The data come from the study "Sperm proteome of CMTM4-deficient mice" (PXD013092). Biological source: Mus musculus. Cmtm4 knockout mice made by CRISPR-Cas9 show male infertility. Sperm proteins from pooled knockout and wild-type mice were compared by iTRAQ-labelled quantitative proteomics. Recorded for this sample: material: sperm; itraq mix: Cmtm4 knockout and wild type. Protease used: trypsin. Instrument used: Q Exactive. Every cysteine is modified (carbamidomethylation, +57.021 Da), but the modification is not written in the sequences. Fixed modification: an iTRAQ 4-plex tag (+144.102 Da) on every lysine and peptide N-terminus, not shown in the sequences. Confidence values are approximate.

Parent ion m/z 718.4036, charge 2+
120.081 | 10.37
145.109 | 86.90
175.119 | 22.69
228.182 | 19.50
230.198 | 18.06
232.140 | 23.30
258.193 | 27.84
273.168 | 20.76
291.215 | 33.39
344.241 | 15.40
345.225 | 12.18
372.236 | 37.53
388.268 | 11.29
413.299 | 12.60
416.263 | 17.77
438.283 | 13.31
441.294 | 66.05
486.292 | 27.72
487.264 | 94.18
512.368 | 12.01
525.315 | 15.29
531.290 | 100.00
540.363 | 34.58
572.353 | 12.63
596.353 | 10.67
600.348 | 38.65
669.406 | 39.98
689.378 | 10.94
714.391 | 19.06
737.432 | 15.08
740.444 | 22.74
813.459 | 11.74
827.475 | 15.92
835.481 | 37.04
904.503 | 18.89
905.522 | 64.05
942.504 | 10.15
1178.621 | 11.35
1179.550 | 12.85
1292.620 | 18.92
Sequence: ISADPAKVEAF
Chance of being right: 0.99
Alternative assignments: none
Mods: only the fixed ones; Backbone bonds with an ion: 7 of 10; Protein match: Phosphoglycerate kinase 2 (Pgk2, P09041); Position in protein: 140-150; Neutral mass: 1434.793 Da; Peptide ends: one end was not made by the enzyme; Order not shown by the fragments: P5-A6, V8-E9, A10-F11
Peak assignments: {"531.290": "b4", "145.109": "tag ion", "441.294": "int PAK", "905.522": "y7", "669.406": "int PAKVE", "600.348": "b9++", "540.363": "int PAKV", "258.193": "b1", "486.292": "b7++", "740.444": "int PAKVEA", "230.198": "a1", "416.263": "b3", "737.432": "y5", "572.353": "int AKVE", "345.225": "b2", "1178.621": "y10", "388.268": "a3", "120.081": "immonium F"}